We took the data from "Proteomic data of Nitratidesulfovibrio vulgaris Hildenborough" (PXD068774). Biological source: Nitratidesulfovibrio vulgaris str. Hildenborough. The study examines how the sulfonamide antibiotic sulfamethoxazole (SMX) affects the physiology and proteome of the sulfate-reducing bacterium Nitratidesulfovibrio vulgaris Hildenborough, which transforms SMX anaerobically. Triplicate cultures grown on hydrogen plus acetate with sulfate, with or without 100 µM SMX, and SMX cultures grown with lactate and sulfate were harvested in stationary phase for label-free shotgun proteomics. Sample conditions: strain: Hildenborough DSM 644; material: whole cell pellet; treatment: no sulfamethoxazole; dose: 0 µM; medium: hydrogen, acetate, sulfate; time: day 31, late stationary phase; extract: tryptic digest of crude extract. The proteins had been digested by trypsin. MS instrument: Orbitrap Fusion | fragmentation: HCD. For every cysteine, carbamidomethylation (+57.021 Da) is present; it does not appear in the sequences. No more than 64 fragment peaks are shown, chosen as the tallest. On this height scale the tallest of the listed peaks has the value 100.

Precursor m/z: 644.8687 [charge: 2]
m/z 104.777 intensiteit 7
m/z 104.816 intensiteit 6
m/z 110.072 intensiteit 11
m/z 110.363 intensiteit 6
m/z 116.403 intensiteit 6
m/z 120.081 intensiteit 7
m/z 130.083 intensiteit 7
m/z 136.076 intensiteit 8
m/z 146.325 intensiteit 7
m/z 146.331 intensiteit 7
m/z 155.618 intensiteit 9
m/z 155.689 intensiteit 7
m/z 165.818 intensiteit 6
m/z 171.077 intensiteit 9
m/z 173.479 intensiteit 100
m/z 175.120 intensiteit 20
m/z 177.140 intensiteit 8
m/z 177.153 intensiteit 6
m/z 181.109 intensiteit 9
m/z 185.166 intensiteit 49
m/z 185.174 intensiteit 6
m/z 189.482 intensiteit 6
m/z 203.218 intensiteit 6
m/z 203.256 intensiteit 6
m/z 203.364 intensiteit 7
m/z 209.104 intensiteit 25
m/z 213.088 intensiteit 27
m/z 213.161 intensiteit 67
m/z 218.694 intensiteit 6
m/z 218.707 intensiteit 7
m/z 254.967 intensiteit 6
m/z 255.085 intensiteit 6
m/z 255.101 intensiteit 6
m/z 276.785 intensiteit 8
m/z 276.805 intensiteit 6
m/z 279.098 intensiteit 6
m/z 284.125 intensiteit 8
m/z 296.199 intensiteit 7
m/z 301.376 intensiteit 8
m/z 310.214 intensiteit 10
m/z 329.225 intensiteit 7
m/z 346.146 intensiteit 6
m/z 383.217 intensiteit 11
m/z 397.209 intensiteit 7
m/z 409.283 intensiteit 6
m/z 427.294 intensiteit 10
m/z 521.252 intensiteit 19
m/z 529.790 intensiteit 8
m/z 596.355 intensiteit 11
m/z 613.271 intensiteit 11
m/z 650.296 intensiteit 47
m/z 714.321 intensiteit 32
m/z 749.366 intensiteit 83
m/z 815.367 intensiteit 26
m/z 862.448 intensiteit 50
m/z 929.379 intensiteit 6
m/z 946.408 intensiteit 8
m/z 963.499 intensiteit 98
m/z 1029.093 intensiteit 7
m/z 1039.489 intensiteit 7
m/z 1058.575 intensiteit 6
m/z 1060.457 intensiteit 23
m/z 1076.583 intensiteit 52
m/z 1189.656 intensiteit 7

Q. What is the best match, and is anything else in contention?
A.
* VLLTLVESGMAR (0.99)

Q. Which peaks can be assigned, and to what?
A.
y1: 175.120
a2: 185.166
b2: 213.161
b4-H2O: 409.283
b4: 427.294
y5: 521.252
y10-H2O²⁺: 529.790
y6: 650.296
y7: 749.366
y8: 862.448
y9: 963.499
y10-H2O: 1058.575
y10: 1076.583

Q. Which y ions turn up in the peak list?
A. y1, y5, y6, y7, y8, y9 and y10.